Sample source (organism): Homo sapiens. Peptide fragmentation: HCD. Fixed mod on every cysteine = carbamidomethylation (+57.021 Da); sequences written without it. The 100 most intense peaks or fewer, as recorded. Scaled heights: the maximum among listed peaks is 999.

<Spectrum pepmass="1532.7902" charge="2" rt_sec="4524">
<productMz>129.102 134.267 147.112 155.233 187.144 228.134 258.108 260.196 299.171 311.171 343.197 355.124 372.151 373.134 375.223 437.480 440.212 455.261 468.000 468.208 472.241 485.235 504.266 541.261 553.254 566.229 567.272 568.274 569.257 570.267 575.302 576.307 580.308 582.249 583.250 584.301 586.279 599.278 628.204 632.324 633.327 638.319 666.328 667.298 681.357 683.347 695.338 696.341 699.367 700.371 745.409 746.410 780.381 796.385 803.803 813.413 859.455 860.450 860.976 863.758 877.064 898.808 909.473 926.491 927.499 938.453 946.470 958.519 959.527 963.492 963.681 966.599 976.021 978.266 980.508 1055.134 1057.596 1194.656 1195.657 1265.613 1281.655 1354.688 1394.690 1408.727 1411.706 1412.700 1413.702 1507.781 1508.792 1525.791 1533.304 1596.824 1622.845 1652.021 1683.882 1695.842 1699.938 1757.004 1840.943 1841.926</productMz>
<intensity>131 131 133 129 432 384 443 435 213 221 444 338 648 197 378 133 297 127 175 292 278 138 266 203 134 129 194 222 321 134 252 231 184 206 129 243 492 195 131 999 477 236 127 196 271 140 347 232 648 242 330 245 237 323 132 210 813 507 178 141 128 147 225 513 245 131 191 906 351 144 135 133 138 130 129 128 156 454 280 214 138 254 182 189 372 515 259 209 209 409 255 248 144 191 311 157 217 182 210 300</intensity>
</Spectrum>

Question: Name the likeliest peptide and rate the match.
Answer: TIQENLNLALNSASAIGCHVVNIGAEDLK, probability 99%

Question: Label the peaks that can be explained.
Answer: 129.102 -> y1-H2O+ | 147.112 -> y1+ | 187.144 -> a2+ | 228.134 -> internal-NL | 258.108 -> internal-QE | 260.196 -> y2+ | 299.171 -> internal-NLA | 343.197 -> b3+ | 372.151 -> internal-QEN | 373.134 -> internal-GAED | 375.223 -> y3+ | 455.261 -> internal-NLNL | 472.241 -> b4+ | 485.235 -> internal-IQEN | 504.266 -> y4+ | 568.274 -> b5-H2O+ | 569.257 -> b5-NH3+ | 575.302 -> y5+ | 586.279 -> b5+ | 632.324 -> y6+ | 633.327 -> y6+ 13C | 681.357 -> b6-H2O+ | 699.367 -> b6+ | 700.371 -> b6+ 13C | 745.409 -> y7+ | 746.410 -> y7+ 13C | 796.385 -> b7-NH3+ | 813.413 -> b7+ | 859.455 -> y8+ | 909.473 -> b8-NH3+ | 926.491 -> b8+ | 927.499 -> b8+ 13C | 958.519 -> y9+ | 959.527 -> y9+ 13C | 980.508 -> b9-NH3+ | 1057.596 -> y10+ | 1194.656 -> y11+ | 1195.657 -> y11+ 13C | 1354.688 -> y12+ | 1394.690 -> y13-NH3+ | 1411.706 -> y13+ | 1412.700 -> y13+ 13C | 1413.702 -> y13+ 13C2 | 1840.943 -> y18+

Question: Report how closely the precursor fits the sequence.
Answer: The calculated m/z equals 1532.7902; accordingly, the error equals 0.0 ppm.